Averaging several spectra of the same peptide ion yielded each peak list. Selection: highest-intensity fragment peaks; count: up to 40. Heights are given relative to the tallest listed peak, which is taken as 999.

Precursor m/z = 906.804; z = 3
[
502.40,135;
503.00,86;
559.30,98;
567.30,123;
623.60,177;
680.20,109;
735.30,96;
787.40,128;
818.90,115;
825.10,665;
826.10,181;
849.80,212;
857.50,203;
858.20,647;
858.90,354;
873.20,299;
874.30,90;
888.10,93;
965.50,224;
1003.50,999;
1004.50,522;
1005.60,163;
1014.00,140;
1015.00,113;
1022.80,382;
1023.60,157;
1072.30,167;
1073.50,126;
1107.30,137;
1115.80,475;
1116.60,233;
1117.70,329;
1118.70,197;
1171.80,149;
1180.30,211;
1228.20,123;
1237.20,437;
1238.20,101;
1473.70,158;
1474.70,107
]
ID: FVLESVNGKPVTSDKNPPEISFGEK, 0.90
Chemical formula: C122H192N30O40
Taxon: Escherichia coli
Order not fixed by the main ion series: F1-L3, G8-K9, P10-D14, P17-I20, S21-K25
Peak identities:
y9^2: 502.40
y10^2 or b5-NH3: 559.30
y5: 567.30
y11^2: 623.60
y6 or b13^2: 680.20
y22^3: 787.40
b16^2: 858.90
y16^2: 873.20
y18^2: 965.50
y9: 1003.50
y9 M+1: 1004.50
y19^2: 1022.80
y20^2: 1072.30
y21^2: 1115.80
y10: 1117.70
y10 M+1: 1118.70
y22^2: 1180.30
b14: 1473.70
b14 M+1: 1474.70

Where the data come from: The sample under study is from Escherichia coli. MS2 fragmentation method: CID. Expect fragment mass errors of up to 0.5 m/z.